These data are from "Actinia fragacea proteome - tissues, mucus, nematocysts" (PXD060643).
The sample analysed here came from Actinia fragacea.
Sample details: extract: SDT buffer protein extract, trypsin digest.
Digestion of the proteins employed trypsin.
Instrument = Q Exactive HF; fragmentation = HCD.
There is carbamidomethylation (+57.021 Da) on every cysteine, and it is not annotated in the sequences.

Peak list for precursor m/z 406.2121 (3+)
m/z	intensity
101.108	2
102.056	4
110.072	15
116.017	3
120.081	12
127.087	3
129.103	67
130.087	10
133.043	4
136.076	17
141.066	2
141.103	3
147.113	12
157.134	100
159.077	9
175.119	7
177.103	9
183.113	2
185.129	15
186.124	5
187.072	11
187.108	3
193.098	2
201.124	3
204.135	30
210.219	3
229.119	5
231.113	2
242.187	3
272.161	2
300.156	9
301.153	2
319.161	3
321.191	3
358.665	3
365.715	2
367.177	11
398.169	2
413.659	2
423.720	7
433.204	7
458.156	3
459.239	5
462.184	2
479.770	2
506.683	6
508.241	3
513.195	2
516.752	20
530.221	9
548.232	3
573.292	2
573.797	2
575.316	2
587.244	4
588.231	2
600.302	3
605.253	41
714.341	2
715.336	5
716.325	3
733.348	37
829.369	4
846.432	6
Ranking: {"AIDAIKGDNDGK": "99%"}
Formula: C50H85N15O20
Precursor mass error: +4.1 ppm
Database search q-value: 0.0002
From protein: Lupus La protein homolog (LOC116298004, A0A6P8IAG4)
Location: 294-305
Measured neutral mass: 1215.614 Da
Residues the ladder does not order: none
Labelled peaks: [(101.11, "imm(K)"), (129.10, "y1-H2O"), (130.09, "y1-NH3"), (147.11, "y1"), (157.13, "a2"), (159.08, "DA-CO internal"), (185.13, "b2"), (186.12, "y2-H2O"), (187.07, "DA internal"), (187.11, "y2-NH3"), (201.12, "ID-CO internal"), (204.14, "y2"), (229.12, "ID internal"), (242.19, "IK internal"), (272.16, "a3"), (300.16, "b3"), (301.15, "y3-H2O"), (319.16, "y3"), (358.67, "y7-NH3²⁺"), (367.18, "y7²⁺"), (423.72, "y8²⁺"), (433.20, "y4"), (459.24, "y9²⁺"), (508.24, "y10-NH3²⁺"), (516.75, "y10²⁺"), (530.22, "y5-H2O"), (548.23, "y5"), (573.29, "y11²⁺"), (573.80, "y11²⁺+i"), (587.24, "y6-H2O"), (588.23, "y6-NH3"), (605.25, "y6"), (715.34, "y7-H2O"), (716.33, "y7-NH3"), (733.35, "y7"), (846.43, "y8")]